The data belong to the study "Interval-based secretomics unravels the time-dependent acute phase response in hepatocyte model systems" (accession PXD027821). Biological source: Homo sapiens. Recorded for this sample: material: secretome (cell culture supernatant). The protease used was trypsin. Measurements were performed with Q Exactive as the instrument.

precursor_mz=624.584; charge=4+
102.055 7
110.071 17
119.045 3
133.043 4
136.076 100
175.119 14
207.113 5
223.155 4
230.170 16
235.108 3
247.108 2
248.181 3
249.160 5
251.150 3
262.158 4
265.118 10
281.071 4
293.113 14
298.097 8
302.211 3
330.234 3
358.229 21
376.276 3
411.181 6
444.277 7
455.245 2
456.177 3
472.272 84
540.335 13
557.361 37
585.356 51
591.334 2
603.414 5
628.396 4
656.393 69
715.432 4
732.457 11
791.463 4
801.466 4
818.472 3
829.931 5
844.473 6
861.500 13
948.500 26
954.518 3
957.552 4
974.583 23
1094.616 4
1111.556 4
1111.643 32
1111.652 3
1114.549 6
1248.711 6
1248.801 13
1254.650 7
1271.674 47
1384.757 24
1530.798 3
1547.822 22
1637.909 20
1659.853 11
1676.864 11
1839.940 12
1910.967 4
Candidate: (tmt)-QNIAYEYLC(cam)HLEEAK(tmt)R
Est. probability: 99%
Mods: a TMT 6/10/11-plex tag on the N-terminus, carbamidomethylation on C9 and a TMT 6/10/11-plex tag on K15 | Elemental formula: C105[13C]8H177N27[15N]2O32S | Monoisotopic mass: 2494.3044 Da | Intensity explained: 87% | Backbone bonds with an ion: 14 of 15 | Organism: Homo sapiens | Measured neutral mass: 2494.307 Da
Assigned peaks: E immonium = 102.055 | H immonium = 110.071 | C(cam) immonium = 133.043 | Y immonium = 136.076 | y1 = 175.119 | int(AY-CO) = 207.113 | int(HL-CO) = 223.155 | whole tag = 230.170 | int(AY) = 235.108 | int(HL) = 251.150 | int(YE-CO) = 265.118 | int(YE) = 293.113 | int(C(cam)H) = 298.097 | y3^2 = 302.211 | a1 = 330.234 | b1 = 358.229 | int(LC(cam)H) = 411.181 | a2 = 444.277 | b2-NH3 = 455.245 | int(YEY) = 456.177 | b2 = 472.272 | a3 = 557.361 | b3 = 585.356 | y3 = 603.414 | a4 = 628.396 | b4 = 656.393 | y4-NH3 = 715.432 | y4 = 732.457 | y11-H2O^2 = 829.931 | y5-NH3 = 844.473 | y5 = 861.500 | b6 = 948.500 | y6-NH3 = 957.552 | y6 = 974.583 | y7-NH3 = 1094.616 | b7 = 1111.556 | y7 = 1111.643 | y8-NH3 = 1254.650 | y8 = 1271.674 | y9 = 1384.757 | y10-NH3 = 1530.798 | y10 = 1547.822 | y11 = 1676.864 | y12 = 1839.940 | y13 = 1910.967